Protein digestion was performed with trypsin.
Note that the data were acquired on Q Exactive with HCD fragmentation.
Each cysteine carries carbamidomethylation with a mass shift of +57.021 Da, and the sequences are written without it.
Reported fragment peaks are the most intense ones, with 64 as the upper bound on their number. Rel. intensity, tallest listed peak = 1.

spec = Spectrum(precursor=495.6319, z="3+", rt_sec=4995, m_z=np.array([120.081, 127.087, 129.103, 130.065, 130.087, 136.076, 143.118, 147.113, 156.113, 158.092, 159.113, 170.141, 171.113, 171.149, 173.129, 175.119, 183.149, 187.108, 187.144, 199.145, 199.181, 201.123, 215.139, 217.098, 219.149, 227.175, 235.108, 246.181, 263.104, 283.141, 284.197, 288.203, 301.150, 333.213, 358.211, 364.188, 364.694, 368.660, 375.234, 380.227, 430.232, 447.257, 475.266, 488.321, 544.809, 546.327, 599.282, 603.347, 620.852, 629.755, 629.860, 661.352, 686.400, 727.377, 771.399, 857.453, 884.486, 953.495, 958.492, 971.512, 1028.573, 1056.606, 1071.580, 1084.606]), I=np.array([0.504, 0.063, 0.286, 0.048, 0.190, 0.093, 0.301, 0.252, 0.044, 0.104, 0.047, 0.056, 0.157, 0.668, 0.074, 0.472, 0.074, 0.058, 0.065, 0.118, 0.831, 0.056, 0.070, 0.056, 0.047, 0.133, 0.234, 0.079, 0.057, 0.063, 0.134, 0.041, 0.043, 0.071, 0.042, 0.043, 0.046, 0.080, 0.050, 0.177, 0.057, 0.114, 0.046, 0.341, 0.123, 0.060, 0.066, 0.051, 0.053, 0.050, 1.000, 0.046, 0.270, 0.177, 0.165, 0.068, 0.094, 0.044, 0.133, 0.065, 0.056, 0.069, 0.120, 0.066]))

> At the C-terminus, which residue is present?
Arginine (R).

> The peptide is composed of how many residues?
It contains 13 residues.

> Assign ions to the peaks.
[(143.12, "int(IG-CO)"), (158.09, "y1-NH3"), (171.11, "int(IG)"), (173.13, "int(IS-CO)"), (175.12, "y1"), (187.14, "int(LT-CO)"), (199.18, "a2"), (201.12, "int(IS)"), (215.14, "int(LT)"), (227.18, "b2"), (284.20, "b3"), (288.20, "y2"), (358.21, "y3-NH3"), (375.23, "y3"), (380.23, "y6 2+"), (488.32, "y4"), (544.81, "y9 2+"), (603.35, "y5"), (620.85, "y11-H2O 2+"), (629.86, "y11 2+"), (686.40, "y12 2+"), (857.45, "y7-NH3"), (958.49, "y8-NH3"), (1071.58, "y9-NH3")]

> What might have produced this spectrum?
IIGILTDRDISIR
Probability: 0.99
Also possible: n/a

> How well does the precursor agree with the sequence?
The deviation from the calculated m/z of 495.6314 is +1.1 ppm.

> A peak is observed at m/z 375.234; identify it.
The ion observed at m/z 375.234 is y3. It represents the last 3 residues (SIR), charge 1+.